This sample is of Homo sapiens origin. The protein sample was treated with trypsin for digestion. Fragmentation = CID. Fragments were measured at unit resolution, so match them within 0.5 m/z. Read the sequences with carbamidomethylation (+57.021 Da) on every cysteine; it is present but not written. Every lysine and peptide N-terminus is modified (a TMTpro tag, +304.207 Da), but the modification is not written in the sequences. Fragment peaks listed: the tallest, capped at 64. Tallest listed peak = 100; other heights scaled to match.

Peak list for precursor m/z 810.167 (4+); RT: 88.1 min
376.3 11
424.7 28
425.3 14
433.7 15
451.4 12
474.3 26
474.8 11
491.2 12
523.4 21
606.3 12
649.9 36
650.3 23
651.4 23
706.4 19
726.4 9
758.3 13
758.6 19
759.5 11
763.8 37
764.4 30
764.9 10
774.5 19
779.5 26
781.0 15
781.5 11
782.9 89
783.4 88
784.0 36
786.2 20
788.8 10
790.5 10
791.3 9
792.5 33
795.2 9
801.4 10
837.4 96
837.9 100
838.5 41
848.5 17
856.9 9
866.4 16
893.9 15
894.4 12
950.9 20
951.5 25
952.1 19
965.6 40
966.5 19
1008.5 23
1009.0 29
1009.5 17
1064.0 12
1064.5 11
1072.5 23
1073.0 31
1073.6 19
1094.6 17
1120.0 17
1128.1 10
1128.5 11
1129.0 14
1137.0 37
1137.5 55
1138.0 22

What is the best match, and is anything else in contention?
AFQQSVEQDNLFDISTEEGSTKR, confident, 99%

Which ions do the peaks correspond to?
649.9	y9++
763.8	y11++
837.9	y12++
894.4	y13++
1008.5	y15++
1073.0	y16++
1137.5	y17++
376.3	b1
523.4	b2
779.5	b4
866.4	b5
965.6	b6
1094.6	b7
782.9	b11++
1129.0	b17++
848.5	b5-H2O
966.5	b6 isotope

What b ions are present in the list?
b1, b2, b4, b5, b6, b7, b11 and b17.

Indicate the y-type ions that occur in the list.
y9, y11, y12, y13, y15, y16 and y17.

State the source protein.
Protein RRP5 homolog (PDCD11, Q14690), residues 22 to 44.